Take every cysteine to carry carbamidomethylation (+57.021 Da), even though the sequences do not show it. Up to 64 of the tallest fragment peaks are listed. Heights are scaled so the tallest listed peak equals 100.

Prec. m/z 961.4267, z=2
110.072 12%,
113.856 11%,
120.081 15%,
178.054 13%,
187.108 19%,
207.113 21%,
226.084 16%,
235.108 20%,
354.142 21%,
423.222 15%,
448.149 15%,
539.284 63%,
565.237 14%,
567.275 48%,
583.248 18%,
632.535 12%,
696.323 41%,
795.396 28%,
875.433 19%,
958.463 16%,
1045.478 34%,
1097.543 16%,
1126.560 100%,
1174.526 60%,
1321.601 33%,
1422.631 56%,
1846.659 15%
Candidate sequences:
- ENQQTFESYVEGSFEK, very strong, 99%
Mods: none
Bond coverage: 9 of 15
Protein match: UDP-N-acetylglucosamine transferase subunit ALG13 (ALG13, Q9NP73)
Position in protein: 271-286
Species: Homo sapiens
Measured neutral mass: 1920.839 Da
Stretches of unproven order: E1-Q4, G12-S13, F14-K16
Labelled peaks:
110.072 12% <unassigned>,
113.856 11% <unassigned>,
120.081 15% <imm. F>,
178.054 13% <unassigned>,
187.108 19% <unassigned>,
207.113 21% <int. SF-CO>,
226.084 16% <b2-H2O>,
235.108 20% <int. SF>,
354.142 21% <b3-H2O>,
423.222 15% <y3>,
448.149 15% <unassigned>,
539.284 63% <unassigned>,
565.237 14% <unassigned>,
567.275 48% <y5>,
583.248 18% <b5-H2O>,
632.535 12% <unassigned>,
696.323 41% <y6>,
795.396 28% <y7>,
875.433 19% <unassigned>,
958.463 16% <y8>,
1045.478 34% <y9>,
1097.543 16% <unassigned>,
1126.560 100% <unassigned>,
1174.526 60% <y10>,
1321.601 33% <y11>,
1422.631 56% <y12>,
1846.659 15% <unassigned>

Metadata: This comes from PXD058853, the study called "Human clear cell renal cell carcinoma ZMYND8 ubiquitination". This one is from Homo sapiens. The study asks how the ubiquitin ligase adaptor SPOP modifies ZMYND8 in clear cell renal cell carcinoma and drives mTOR inhibitor resistance. For this dataset, tagged ZMYND8 was co-expressed with ubiquitin and SPOP in 293T cells and immunopurified (anti-HA or anti-Flag) to map ubiquitination sites. The sample: strain: HEK293T; material: cell lysate immunoprecipitate; genotype: overexpression of tagged ZMYND8, ubiquitin and SPOP. The digesting enzyme was trypsin. The experiment used LTQ Orbitrap Elite as its mass spectrometer. The software merged each recognised isotope cluster into one peak at charge 1.